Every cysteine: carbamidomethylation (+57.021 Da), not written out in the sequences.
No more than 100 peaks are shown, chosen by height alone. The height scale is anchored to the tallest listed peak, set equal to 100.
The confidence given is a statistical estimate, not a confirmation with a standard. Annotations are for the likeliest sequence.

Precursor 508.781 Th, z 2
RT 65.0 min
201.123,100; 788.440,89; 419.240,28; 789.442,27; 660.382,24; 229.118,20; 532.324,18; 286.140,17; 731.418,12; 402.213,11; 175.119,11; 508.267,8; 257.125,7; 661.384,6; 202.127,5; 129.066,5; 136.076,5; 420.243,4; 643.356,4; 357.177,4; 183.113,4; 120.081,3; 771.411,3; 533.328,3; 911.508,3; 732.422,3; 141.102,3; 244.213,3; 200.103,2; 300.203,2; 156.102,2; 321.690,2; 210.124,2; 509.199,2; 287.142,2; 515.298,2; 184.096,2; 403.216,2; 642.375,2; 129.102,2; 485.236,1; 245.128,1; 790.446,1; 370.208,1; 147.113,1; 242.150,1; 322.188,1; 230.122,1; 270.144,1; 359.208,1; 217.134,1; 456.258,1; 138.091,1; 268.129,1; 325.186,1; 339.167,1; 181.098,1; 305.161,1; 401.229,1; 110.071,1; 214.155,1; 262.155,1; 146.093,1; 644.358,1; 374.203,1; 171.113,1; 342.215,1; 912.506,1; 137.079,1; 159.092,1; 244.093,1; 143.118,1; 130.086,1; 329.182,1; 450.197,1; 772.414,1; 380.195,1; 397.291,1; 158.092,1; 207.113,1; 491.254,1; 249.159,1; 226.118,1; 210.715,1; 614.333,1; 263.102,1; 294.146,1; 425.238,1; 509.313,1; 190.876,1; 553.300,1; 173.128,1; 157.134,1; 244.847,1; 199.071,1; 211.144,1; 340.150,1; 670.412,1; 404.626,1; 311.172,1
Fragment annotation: 175.119 [y1] | 419.240 [y3] | 532.324 [y4] | 660.382 [y5] | 731.418 [y6] | 788.440 [y7] | 229.118 [b2] | 286.140 [b3] | 357.177 [b4] | 485.236 [b5] | 158.092 [y1-NH3] | 305.161 [y2-NH3] | 401.229 [y3-H2O] | 402.213 [y3-NH3] | 515.298 [y4-NH3] | 643.356 [y5-NH3] | 771.411 [y7-NH3] | 268.129 [b3-H2O] | 339.167 [b4-H2O] | 201.123 [a2] | 329.182 [a4] | 129.066 [int. GA] | 143.118 [int. LG-CO] | 171.113 [int. LG] | 200.103 [int. AQ] | 211.144 [int. LP] | 214.155 [int. QL-CO] | 217.134 [int. PF-CO] | 242.150 [int. QL] | 245.128 [int. PF] | 257.125 [int. GAQ] | 370.208 [int. LGAQ] | 120.081 [imm. F] | 202.127 [a2 isotope] | 230.122 [b2 isotope] | 287.142 [b3 isotope] | 403.216 [y3-NH3 isotope] | 420.243 [y3 isotope] | 533.328 [y4 isotope] | 644.358 [y5-NH3 isotope] | 661.384 [y5 isotope] | 732.422 [y6 isotope] | 772.414 [y7-NH3 isotope] | 789.442 [y7 isotope] | 790.446 [y7 2nd isotope]
Interpretation: DLGAQLPFR
ID confidence: confident
Not ruled out: none in contention
PTMs: none; Formula: C46H73N13O13; Calculated mass: 1015.5451 Da; Bonds covered: 6 of 8; From protein: Steroid 5-alpha reductase, putative (EHI_076870, C4M2S8); Neutral mass: 1015.547 Da

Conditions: Organism of origin: Entamoeba histolytica HM-1:IMSS. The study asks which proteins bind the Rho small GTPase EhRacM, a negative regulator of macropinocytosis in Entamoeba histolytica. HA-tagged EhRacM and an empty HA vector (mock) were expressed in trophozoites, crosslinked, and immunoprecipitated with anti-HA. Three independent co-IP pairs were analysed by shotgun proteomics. Protease for the digest: trypsin. Instrument for these spectra: Orbitrap Fusion Lumos.